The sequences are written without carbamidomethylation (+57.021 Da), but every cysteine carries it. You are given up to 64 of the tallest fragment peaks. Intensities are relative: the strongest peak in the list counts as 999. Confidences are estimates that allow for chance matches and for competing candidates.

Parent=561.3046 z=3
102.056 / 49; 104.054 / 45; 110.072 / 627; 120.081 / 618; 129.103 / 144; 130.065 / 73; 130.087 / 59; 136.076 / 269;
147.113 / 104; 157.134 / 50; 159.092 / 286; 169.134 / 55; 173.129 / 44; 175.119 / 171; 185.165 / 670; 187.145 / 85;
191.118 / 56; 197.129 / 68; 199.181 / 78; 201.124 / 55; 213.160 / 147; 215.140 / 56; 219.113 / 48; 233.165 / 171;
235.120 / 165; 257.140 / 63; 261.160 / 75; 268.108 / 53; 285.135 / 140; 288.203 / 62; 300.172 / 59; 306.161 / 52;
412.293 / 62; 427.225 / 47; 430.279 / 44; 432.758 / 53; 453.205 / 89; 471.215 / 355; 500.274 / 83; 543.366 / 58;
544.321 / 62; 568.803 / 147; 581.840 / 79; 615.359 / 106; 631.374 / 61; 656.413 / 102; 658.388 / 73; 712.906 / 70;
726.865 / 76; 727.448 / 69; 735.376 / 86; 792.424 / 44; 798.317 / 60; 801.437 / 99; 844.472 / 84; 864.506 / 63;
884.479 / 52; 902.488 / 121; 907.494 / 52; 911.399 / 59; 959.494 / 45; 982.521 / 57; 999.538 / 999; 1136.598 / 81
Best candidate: VIWFHPTWAQQIR - very high, 99%
Molecular formula: C82H116N22O17; Monoisotopic mass: 1680.8889 Da; Error: +1.8 ppm; Protein match: UPF0489 protein C5orf22 (C5orf22, Q49AR2); Protein positions: 96-108; Species: Homo sapiens; Order not shown by the fragments: V1-I2, W3-F4
Peak assignments: 175.119 y1 | 288.203 y2 | 544.321 y4 | 615.359 y5 | 801.437 y6 | 902.488 y7 | 999.538 y8 | 500.274 y8 2+ | 1136.598 y9 | 568.803 y9 2+ | 735.376 y11 2+ | 213.160 b2 | 884.479 y7-H2O | 982.521 y8-NH3 | 726.865 y11-NH3 2+ | 185.165 a2 | 235.120 int(HP) | 257.140 int(FH-CO) | 285.135 int(FH) | 300.172 int(IW) | 471.215 int(WFH) | 110.072 imm(H) | 120.081 imm(F) | 159.092 imm(W)

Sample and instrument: Organism of origin: Homo sapiens. The sample: material: bladder tissue; method: LC-MS/MS, Q Exactive HF. Fragmentation type: HCD.